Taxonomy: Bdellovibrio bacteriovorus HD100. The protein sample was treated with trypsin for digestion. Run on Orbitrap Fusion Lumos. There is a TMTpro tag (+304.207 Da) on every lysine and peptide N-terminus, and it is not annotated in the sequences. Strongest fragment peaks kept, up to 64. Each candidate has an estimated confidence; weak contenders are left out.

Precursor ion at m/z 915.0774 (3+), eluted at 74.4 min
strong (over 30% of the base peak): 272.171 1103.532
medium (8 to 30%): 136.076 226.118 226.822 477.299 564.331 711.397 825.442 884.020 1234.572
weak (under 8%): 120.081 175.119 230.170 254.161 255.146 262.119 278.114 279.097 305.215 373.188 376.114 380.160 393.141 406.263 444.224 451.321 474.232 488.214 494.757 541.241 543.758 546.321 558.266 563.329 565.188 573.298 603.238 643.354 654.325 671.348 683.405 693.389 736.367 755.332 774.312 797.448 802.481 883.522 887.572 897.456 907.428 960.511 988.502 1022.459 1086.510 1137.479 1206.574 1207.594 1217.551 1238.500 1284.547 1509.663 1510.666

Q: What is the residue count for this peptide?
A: Residue count: 21.

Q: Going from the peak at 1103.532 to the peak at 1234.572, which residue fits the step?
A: The two peaks differ by 131.040; this matches methionine (M), residue mass 131.040.

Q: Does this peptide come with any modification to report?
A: Nope.

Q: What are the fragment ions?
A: [(120.081, "immonium F"), (136.076, "immonium Y"), (175.119, "y1"), (226.118, "internal PQ"), (254.161, "y2-H2O"), (255.146, "y2-NH3"), (262.119, "internal FN"), (272.171, "y2"), (278.114, "internal NY"), (279.097, "internal YD"), (305.215, "intact tag"), (373.188, "internal PQF"), (393.141, "internal NYD"), (406.263, "b1"), (474.232, "y4"), (477.299, "b2"), (488.214, "internal PQFD"), (546.321, "b3-H2O"), (564.331, "b3"), (573.298, "y5"), (603.238, "internal PQFDD"), (683.405, "a4"), (693.389, "b4-H2O"), (711.397, "b4"), (736.367, "y6"), (755.332, "y13++"), (797.448, "a5"), (825.442, "b5"), (907.428, "y8"), (960.511, "a6"), (988.502, "b6"), (1022.459, "y9"), (1086.510, "b7-NH3"), (1103.532, "b7"), (1137.479, "y10"), (1206.574, "a8"), (1217.551, "b8-NH3"), (1234.572, "b8"), (1284.547, "y11"), (1509.663, "y13"), (1510.666, "y13 M+1")]

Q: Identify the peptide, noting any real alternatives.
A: TASFNYDMPQFDDGNYVSDPR (prob. 99%)

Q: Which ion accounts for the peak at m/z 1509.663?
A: The peak at m/z 1509.663 is assigned to y13, which represents the last 13 residues (PQFDDGNYVSDPR), charge 1+.

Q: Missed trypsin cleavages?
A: Count: 0.

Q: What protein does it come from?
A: Uncharacterized protein (Bd2359, Q6MKM9), residues 182 to 202.

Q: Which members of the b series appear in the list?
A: b1, b2, b3, b4, b5, b6, b7 and b8.